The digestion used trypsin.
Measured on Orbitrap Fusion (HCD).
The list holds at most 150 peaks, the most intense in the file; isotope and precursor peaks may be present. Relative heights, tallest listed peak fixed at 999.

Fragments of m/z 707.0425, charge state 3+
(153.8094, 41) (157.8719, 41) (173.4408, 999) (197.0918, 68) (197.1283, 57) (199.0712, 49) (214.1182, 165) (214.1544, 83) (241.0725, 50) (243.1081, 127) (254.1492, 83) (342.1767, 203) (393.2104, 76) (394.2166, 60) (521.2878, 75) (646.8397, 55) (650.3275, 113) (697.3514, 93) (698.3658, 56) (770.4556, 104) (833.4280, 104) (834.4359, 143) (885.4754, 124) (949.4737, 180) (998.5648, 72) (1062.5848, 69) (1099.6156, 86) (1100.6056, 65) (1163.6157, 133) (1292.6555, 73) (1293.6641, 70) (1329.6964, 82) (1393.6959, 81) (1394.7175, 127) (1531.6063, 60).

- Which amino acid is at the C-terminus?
  Arginine, i.e. R.

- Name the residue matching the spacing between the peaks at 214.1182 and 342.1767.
  Difference 128.0585, in line with glutamine (Q) (residue mass 128.0586).

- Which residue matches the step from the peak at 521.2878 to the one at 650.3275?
  Delta = 129.0397; match: glutamate (E) (residue mass 129.0426).

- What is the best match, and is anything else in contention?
  VNQIGTITETLDAIEM[Oxidation]AKR (0.99)

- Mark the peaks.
  197.09: b2-17, 214.12: b2, 342.18: b3, 521.29: y4, 650.33: y5, 697.35: y12^2+, 770.46: y7-64, 885.48: y8-64, 949.47: y8, 998.56: y9-64, 1099.62: y10-64, 1163.62: y10, 1292.66: y11, 1293.66: y11 M+1, 1329.70: y12-64, 1393.70: y12